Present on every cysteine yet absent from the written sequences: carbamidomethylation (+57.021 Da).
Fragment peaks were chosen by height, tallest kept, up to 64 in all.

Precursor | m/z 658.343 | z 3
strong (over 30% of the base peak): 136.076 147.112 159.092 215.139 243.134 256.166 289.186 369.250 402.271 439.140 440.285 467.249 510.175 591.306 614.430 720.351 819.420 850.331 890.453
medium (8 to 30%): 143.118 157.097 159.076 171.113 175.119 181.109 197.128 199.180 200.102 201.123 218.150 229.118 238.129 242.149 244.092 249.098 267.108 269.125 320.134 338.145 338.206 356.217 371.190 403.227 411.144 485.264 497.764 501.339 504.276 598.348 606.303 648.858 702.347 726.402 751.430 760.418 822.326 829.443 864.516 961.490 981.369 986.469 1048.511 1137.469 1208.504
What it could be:
1) ELLELQAQSAAVESTGQAK - confident, 99%
Modifications: none
Formula: C83H141N23O32
Calculated mass: 1972.0113 Da
Bond coverage: 14 of 18
Peaks accounted for: 143.12 [int AV-CO], 147.11 [y1+], 159.08 [int SA], 171.11 [int AV], 200.10 [int QA], 201.12 [y2-NH3+], 215.14 [a2+], 218.15 [y2+], 229.12 [int VE], 242.15 [int LQ], 243.13 [b2+], 338.21 [b3-H2O+], 356.22 [b3+], 371.19 [int ELQ], 403.23 [y4+], 467.25 [b4-H2O+], 485.26 [b4+], 504.28 [y5+], 591.31 [y6+], 598.35 [b5+], 702.35 [y7-H2O+], 720.35 [y7+], 726.40 [b6+], 819.42 [y8+], 890.45 [y9+], 961.49 [y10+]

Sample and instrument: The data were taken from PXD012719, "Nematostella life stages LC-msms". Organism of origin: Nematostella vectensis. Digestion enzyme: trypsin. MS2 spectra: HCD, acquired on Q Exactive.